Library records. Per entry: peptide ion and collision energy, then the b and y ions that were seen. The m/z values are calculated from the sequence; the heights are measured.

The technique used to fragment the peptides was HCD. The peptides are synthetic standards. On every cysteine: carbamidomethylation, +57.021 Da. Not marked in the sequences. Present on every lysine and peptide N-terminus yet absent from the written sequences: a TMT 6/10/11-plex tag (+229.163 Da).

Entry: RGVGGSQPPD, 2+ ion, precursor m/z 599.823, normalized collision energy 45
231.098;1.00 [y2]
328.150;0.58 [y3]
328.706;0.02 [b5^2]
372.222;0.08 [b6^2]
386.271;0.08 [b1]
436.251;0.17 [b7^2]
484.777;0.03 [b8^2]
599.383;0.03 [b4]
656.404;0.05 [b5]
743.436;0.22 [b6]
871.495;0.10 [b7]

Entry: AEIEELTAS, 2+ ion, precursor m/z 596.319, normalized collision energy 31
106.050;0.01 [y1]
177.087;0.06 [y2]
278.135;0.02 [y3]
430.250;0.06 [b2]
543.334;0.17 [b3]
672.377;0.39 [b4]
801.419;1.00 [b5]
914.503;0.31 [b6]
1015.551;0.09 [b7]

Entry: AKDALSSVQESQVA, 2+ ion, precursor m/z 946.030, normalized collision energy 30
189.123;0.03 [y2]
301.207;0.02 [b1]
317.182;0.02 [y3]
404.214;0.01 [y4]
566.342;0.16 [b7^2]
615.877;0.23 [b8^2]
658.465;0.03 [b2]
661.315;0.02 [y6]
679.906;0.51 [b9^2]
744.427;0.81 [b10^2]
773.492;0.17 [b3]
787.943;0.54 [b11^2]
844.529;0.04 [b4]
851.972;1.00 [b12^2]
901.507;0.49 [b13^2]
957.613;0.09 [b5]
1044.645;0.04 [b6]
1131.677;0.06 [b7]
1230.746;0.12 [b8]
1358.804;0.08 [b9]
1487.847;0.05 [b10]
1574.879;0.03 [b11]

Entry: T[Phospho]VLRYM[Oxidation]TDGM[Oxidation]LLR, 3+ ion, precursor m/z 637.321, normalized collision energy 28
175.119;0.11 [y1]
288.203;0.01 [y2]
390.223;0.16 [b4^2]
411.184;0.07 [b1]
471.754;0.02 [b5^2]
510.253;0.01 [b2]
545.272;0.02 [b6^2]
605.344;1.00 [y5]
623.337;0.07 [b3]
644.313;0.05 [y10^2]
653.309;0.12 [b8^2]
681.820;0.02 [b9^2]
700.855;0.02 [y11^2]
720.371;0.02 [y6]
750.389;0.05 [y12^2]
755.338;0.03 [b10^2]
811.880;0.04 [b11^2]
821.419;0.02 [y7]
868.422;0.02 [b12^2]
1131.517;0.01 [y9]

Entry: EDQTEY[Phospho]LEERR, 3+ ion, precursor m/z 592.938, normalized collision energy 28
166.114;1.00 [y2^2]
175.119;0.23 [y1]
230.635;0.46 [y3^2]
295.156;0.21 [y4^2]
331.220;0.04 [y2]
351.698;0.25 [y5^2]
359.213;0.03 [b1]
460.263;0.02 [y3]
473.213;0.25 [y6^2]
474.240;0.24 [b2]
537.734;0.04 [y7^2]
588.258;0.05 [y8^2]
602.298;0.09 [b3]
652.288;0.11 [y9^2]
703.346;0.05 [b4]
709.801;0.03 [y10^2]
801.848;0.15 [b10^2]
832.389;0.08 [b5]
945.419;0.03 [y6]
1075.418;0.04 [b6]
1188.502;0.02 [b7]
1317.545;0.02 [b8]

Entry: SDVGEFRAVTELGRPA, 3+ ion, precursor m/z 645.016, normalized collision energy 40
172.108;0.09 [y3^2]
187.108;1.00 [y2]
317.202;0.10 [b1]
343.209;0.03 [y3]
400.230;0.12 [y4]
432.229;0.77 [b2]
457.259;0.02 [y9^2]
510.769;0.23 [b7^2]
513.314;0.33 [y5]
531.298;0.24 [b3]
535.309;0.04 [y10^2]
546.288;0.06 [b8^2]
588.319;0.33 [b4]
595.822;0.07 [b9^2]
608.844;0.67 [y11^2]
642.357;0.13 [y6]
646.346;0.10 [b10^2]
673.365;0.02 [y12^2]
701.875;0.10 [y13^2]
710.867;0.48 [b11^2]
717.362;0.78 [b5]
743.405;0.39 [y7]
751.410;0.40 [y14^2]
767.409;0.09 [b12^2]
795.920;0.19 [b13^2]
808.923;0.03 [y15^2]
842.473;0.22 [y8]
864.430;0.10 [b6]
913.510;0.31 [y9]

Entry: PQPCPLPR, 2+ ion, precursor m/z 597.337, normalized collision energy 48
175.119;0.26 [y1]
272.172;0.31 [y2]
327.223;0.03 [b1]
385.256;0.02 [y3]
455.282;1.00 [b2]
482.309;0.16 [y4]
552.334;0.03 [b3]
642.339;0.02 [y5]
712.365;0.20 [b4]
739.392;0.13 [y6]
809.418;0.01 [b5]
867.451;0.02 [y7]

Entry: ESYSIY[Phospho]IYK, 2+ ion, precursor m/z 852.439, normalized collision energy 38
359.213;0.76 [b1]
376.276;1.00 [y1]
446.245;0.65 [b2]
539.339;0.81 [y2]
609.308;0.52 [b3]
652.423;0.37 [y3]
696.340;0.68 [b4]
809.424;0.47 [b5]
895.453;0.32 [y4]
1008.537;0.13 [y5]
1052.454;0.37 [b6]
1095.569;0.21 [y6]
1165.538;0.17 [b7]
1258.632;0.07 [y7]
1328.601;0.10 [b8]
1345.664;0.11 [y8]

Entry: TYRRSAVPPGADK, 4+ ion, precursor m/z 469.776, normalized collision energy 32
246.155;0.03 [y2^2]
281.674;0.02 [y3^2]
298.510;0.02 [b5^3]
322.189;0.03 [b6^3]
355.212;0.11 [b7^3]
358.711;0.07 [y5^2]
376.276;0.31 [y1]
387.563;1.00 [b8^3]
407.237;0.24 [y6^2]
419.914;0.22 [b9^3]
438.921;0.37 [b10^3]
462.600;0.23 [b11^3]
482.780;0.06 [b6^2]
491.303;0.40 [y2]
500.942;0.17 [b12^3]
532.314;0.26 [b7^2]
562.340;0.13 [y3]
580.841;0.04 [b8^2]
619.361;0.36 [y4]
650.382;0.02 [b3]
657.878;0.30 [b10^2]
693.396;0.03 [b11^2]
716.414;0.19 [y5]
813.467;0.01 [y6]

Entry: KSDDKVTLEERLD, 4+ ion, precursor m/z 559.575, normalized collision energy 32
134.045;0.12 [y1]
247.129;0.09 [y2]
294.218;0.14 [b1^2]
337.734;0.02 [b2^2]
395.247;0.55 [b3^2]
403.230;0.16 [y3]
421.262;0.14 [b5^3]
452.761;0.67 [b4^2]
454.285;0.17 [b6^3]
487.968;0.28 [b7^3]
525.662;0.28 [b8^3]
532.273;0.48 [y4]
568.676;1.00 [b9^3]
611.691;0.52 [b10^3]
661.315;0.07 [y5]
666.390;0.45 [y9^2]
723.904;0.28 [y10^2]
774.399;0.09 [y6]
824.933;0.10 [y12^2]
875.447;0.09 [y7]
974.515;0.03 [y8]